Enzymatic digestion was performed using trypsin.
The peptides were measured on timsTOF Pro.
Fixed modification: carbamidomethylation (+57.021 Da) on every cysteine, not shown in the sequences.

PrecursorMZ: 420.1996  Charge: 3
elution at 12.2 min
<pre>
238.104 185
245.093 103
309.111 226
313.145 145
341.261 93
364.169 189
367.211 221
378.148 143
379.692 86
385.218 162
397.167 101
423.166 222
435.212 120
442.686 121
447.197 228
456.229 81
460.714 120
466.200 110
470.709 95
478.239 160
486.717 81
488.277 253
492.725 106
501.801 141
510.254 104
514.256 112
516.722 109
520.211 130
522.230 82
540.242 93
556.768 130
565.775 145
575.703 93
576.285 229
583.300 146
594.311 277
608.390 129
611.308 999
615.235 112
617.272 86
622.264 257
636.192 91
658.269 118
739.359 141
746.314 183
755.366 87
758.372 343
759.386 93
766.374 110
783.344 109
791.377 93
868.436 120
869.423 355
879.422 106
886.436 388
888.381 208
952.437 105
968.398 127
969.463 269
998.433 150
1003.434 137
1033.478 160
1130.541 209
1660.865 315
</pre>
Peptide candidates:
1. GAPM[Oxidation]QFPEHTK	99%
Mods: oxidation on M4
Precursor error: -3.4 ppm
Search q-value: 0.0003
Residues whose order the peaks leave open: G1-A2, H9-K11
Labelled peaks:
- y3-H2O, 367.211
- y6++, 379.692
- y3, 385.218
- int(M[Oxidation]QF), 423.166
- y7-NH3++, 435.212
- y4, 514.256
- y9-H2O++, 556.768
- y9++, 565.775
- y5, 611.308
- int(PM[Oxidation]QFP), 617.272
- int(PM[Oxidation]QFPE), 746.314
- y6, 758.372
- y7-H2O, 868.436
- y7-NH3, 869.423
- y7, 886.436
- y8, 1033.478
- y9, 1130.541